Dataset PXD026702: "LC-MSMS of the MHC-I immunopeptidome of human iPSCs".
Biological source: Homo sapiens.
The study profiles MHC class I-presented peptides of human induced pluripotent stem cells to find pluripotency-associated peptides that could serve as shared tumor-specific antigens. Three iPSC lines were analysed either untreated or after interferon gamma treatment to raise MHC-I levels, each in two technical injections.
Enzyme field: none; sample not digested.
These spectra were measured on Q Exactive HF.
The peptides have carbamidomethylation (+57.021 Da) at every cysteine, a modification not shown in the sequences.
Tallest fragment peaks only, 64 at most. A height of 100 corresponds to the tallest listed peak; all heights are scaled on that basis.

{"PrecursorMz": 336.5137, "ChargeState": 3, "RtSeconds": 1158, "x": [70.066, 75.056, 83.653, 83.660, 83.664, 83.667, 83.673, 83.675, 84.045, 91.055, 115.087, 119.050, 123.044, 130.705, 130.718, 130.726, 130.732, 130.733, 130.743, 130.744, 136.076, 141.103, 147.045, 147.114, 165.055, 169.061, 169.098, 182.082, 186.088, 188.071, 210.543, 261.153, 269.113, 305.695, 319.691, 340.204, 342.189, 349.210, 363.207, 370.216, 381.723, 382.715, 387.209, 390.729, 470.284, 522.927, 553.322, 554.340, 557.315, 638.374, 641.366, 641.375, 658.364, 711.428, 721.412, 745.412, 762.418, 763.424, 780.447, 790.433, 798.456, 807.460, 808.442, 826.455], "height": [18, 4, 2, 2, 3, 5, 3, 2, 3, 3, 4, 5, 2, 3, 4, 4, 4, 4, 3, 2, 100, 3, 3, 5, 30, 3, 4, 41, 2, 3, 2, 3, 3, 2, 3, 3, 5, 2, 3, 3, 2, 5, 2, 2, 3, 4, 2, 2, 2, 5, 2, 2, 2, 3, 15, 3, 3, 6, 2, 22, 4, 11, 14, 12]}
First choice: GQRKPATSY (99%)
Precursor mass error: -0.3 ppm
Intensity explained: 56%
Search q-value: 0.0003
Organism: Homo sapiens
Precursor neutral mass: 1006.519 Da
Order not shown by the fragments: G1-Q2, P5-A6
Peak assignments:
136.076	imm. Y
182.082	y1
70.066	imm. P
721.412	b7-H2O
808.442	b8-H2O
826.455	b8
342.189	b3
638.374	b6
798.456	a8
169.098	int PA
470.284	b4
370.216	b7++
169.061	b2-NH3
141.103	int PA-CO
269.113	y2
84.045	imm. Q-NH3
319.691	b6++
186.088	b2